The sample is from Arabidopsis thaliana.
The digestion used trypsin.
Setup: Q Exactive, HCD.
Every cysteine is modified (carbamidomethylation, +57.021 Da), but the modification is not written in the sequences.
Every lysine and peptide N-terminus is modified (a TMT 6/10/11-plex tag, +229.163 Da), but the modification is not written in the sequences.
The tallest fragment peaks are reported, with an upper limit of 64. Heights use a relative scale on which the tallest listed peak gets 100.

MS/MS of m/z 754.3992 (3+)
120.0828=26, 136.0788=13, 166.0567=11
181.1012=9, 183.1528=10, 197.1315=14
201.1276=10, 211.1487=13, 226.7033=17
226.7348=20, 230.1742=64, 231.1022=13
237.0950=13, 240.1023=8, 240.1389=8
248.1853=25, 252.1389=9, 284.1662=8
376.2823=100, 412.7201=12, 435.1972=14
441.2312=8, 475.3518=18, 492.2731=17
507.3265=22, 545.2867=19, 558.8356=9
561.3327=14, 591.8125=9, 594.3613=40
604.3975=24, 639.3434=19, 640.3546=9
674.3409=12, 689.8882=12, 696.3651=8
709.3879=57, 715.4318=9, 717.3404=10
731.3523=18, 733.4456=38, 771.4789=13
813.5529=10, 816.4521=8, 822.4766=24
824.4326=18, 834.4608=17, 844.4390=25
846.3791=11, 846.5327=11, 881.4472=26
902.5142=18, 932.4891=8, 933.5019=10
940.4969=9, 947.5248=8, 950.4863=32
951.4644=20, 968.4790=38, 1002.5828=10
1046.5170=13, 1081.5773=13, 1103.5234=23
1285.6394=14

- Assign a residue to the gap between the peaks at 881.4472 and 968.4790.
  The observed gap, 87.0318, agrees with the residue mass of serine (S), 87.0320.

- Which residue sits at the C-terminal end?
  Lysine [K].

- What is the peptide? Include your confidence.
  DFFNAGSLTEQLDSMK
Assignment confidence: secure, 99%
Also possible: none

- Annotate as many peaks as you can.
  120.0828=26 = imm. F, 136.0788=13 = none, 166.0567=11 = none
181.1012=9 = none, 183.1528=10 = none, 197.1315=14 = none
201.1276=10 = SL internal, 211.1487=13 = none, 226.7033=17 = none
226.7348=20 = none, 230.1742=64 = cleaved tag, 231.1022=13 = TE internal
237.0950=13 = none, 240.1023=8 = none, 240.1389=8 = none
248.1853=25 = none, 252.1389=9 = none, 284.1662=8 = none
376.2823=100 = y1, 412.7201=12 = none, 435.1972=14 = none
441.2312=8 = none, 475.3518=18 = none, 492.2731=17 = b2
507.3265=22 = y2, 545.2867=19 = none, 558.8356=9 = none
561.3327=14 = none, 591.8125=9 = none, 594.3613=40 = y3
604.3975=24 = none, 639.3434=19 = b3, 640.3546=9 = b3 isotope
674.3409=12 = none, 689.8882=12 = none, 696.3651=8 = none
709.3879=57 = y4, 715.4318=9 = none, 717.3404=10 = none
731.3523=18 = none, 733.4456=38 = none, 771.4789=13 = none
813.5529=10 = none, 816.4521=8 = none, 822.4766=24 = y5
824.4326=18 = b5, 834.4608=17 = none, 844.4390=25 = none
846.3791=11 = none, 846.5327=11 = none, 881.4472=26 = b6
902.5142=18 = none, 932.4891=8 = none, 933.5019=10 = y6-NH3
940.4969=9 = a7, 947.5248=8 = none, 950.4863=32 = b7-H2O
951.4644=20 = b7-NH3, 968.4790=38 = b7, 1002.5828=10 = none
1046.5170=13 = none, 1081.5773=13 = b8, 1103.5234=23 = none
1285.6394=14 = none

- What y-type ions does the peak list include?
  y1, y2, y3, y4 and y5.